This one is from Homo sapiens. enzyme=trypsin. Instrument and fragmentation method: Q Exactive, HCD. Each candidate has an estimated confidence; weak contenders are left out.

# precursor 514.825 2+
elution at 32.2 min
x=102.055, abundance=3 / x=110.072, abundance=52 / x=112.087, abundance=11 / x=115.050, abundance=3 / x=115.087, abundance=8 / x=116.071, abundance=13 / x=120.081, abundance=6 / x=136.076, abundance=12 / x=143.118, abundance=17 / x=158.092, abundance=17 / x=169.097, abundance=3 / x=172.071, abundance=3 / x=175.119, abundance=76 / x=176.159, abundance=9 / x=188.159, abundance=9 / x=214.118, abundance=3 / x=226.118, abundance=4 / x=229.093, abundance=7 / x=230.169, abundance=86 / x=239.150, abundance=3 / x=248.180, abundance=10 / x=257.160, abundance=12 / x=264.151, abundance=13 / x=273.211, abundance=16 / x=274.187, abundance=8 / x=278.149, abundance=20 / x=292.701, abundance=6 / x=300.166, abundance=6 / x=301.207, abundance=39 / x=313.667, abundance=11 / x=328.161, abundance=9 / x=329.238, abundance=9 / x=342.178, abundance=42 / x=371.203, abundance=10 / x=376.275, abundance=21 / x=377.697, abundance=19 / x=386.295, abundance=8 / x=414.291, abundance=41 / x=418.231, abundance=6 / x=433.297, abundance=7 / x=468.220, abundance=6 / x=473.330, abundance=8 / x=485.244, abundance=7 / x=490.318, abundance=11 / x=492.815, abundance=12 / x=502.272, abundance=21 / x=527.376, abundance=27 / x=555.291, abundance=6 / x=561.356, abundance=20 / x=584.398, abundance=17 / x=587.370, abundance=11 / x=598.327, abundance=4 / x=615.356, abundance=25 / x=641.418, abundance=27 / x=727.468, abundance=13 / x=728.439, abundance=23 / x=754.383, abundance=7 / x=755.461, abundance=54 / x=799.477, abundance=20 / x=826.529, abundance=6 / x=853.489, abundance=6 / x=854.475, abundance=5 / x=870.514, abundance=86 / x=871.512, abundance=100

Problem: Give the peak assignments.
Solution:
cleaved tag: 230.169
y1: 175.119
b6: 755.461
int. LGGN: 342.178
b2: 414.291
b1: 301.207
b3: 527.376
b5: 641.418
y6: 615.356
y7: 728.439
y5: 502.272
y1-NH3: 158.092
b4: 584.398
a1: 273.211
a6: 727.468
y2-NH3: 257.160
imm(R-NH3): 112.087
y3-NH3: 371.203
int. GGNV: 328.161
a2: 386.295
y2: 274.187
int. GGN: 229.093
y5-NH3: 485.244
y6-NH3: 598.327

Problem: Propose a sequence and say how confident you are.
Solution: {"[+229.1629]-ALLGGNVR": "99%"}

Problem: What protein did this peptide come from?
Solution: Long-chain-fatty-acid--CoA ligase 4 (ACSL4, O60488), residues 430 to 437.

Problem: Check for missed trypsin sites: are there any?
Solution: Count: 0.

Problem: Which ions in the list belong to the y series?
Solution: y1, y2, y5, y6 and y7.

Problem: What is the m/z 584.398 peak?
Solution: The peak at m/z 584.398 comes from b4, that is, the first 4 residues (ALLG), charge 1+.